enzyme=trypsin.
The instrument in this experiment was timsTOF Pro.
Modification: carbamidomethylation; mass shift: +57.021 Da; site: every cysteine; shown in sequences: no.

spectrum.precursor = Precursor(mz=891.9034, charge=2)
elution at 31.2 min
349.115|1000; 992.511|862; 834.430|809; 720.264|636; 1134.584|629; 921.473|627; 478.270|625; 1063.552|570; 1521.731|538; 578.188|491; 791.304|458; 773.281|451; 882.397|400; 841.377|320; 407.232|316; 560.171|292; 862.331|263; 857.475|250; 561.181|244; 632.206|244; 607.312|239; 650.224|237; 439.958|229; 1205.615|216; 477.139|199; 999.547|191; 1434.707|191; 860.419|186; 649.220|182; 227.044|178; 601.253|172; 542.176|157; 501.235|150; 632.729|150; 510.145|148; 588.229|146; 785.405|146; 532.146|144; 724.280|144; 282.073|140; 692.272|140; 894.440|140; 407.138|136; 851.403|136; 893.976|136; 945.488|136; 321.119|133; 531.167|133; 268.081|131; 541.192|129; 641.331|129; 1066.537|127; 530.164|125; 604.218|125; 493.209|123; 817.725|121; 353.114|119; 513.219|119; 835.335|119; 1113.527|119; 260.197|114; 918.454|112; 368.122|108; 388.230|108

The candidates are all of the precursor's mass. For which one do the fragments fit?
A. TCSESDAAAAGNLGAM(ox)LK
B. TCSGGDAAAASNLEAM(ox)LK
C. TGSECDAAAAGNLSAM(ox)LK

B fits best.

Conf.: very strong, 99%
Peak labels: 260.20 y2, 321.12 a3, 349.12 b3, 407.23 y3, 478.27 y4, 560.17 b6-18, 578.19 b6, 607.31 y5, 649.22 b7, 692.27 a8, 720.26 b8, 773.28 b9-18, 791.30 b9, 834.43 y7, 841.38 y17^2, 857.48 y8-64, 862.33 b10, 921.47 y8, 992.51 y9, 999.55 y10-64, 1063.55 y10, 1134.58 y11, 1205.62 y12, 1434.71 y15, 1521.73 y16